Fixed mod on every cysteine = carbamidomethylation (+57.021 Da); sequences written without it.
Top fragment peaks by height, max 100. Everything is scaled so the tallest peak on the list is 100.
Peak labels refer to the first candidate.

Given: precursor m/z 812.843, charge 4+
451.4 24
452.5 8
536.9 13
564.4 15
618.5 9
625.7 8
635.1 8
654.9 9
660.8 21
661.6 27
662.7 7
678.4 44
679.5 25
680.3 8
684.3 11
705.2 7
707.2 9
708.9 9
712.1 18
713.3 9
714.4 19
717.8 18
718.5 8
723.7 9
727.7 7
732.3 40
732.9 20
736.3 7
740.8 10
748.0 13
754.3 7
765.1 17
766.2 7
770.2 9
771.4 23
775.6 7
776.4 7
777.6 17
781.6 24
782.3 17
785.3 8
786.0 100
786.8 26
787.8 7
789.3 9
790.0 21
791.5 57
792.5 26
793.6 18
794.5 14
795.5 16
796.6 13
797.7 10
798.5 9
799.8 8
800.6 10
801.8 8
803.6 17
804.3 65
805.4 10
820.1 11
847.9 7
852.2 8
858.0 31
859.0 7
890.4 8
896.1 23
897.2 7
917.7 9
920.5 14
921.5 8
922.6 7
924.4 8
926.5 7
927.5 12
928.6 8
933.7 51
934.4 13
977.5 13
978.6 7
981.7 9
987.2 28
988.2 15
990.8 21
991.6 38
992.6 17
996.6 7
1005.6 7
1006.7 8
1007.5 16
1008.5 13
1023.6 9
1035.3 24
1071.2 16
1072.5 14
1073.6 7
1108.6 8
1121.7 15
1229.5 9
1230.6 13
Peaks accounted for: y7 791.5; b24+++ 933.7; y6 678.4; b22+++ 858.0; y7 isotope 792.5; y6 isotope 679.5; y4 451.4; y9 or y17++ 1007.5; b18++ 1071.2; b19++ 1121.7; y5 564.4; y8 920.5; y21++ 1230.6; y16++ 927.5; b7 789.3; b21++ 1229.5; y10 1108.6; y4 isotope 452.5; y8 isotope 921.5
Hits: {"CPPGFTQ[Deamidated]HHTACIDNNECTSEINLCGSK": "30%", "CPPGFTQHHTACIDN[Deamidated]NECTSEINLCGSK": "30%", "CPPGFTQHHTACIDNN[Deamidated]ECTSEINLCGSK": "30%"}
Protein: Fibrillin-1 (Fbn1, A6HPX0)
Position in protein: 2512-2539
Species: Rattus norvegicus

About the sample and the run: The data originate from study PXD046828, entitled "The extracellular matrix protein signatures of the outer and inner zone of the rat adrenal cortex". Species of origin: Rattus norvegicus. Experimental condition: strain: Sprague-Dawley; extract: decellularized extracellular matrix; sex: female. Proteins were proteolysed with trypsin. Which instrument and fragmentation? LTQ Orbitrap Velos and CID. Fragment m/z values are accurate only to about 0.5.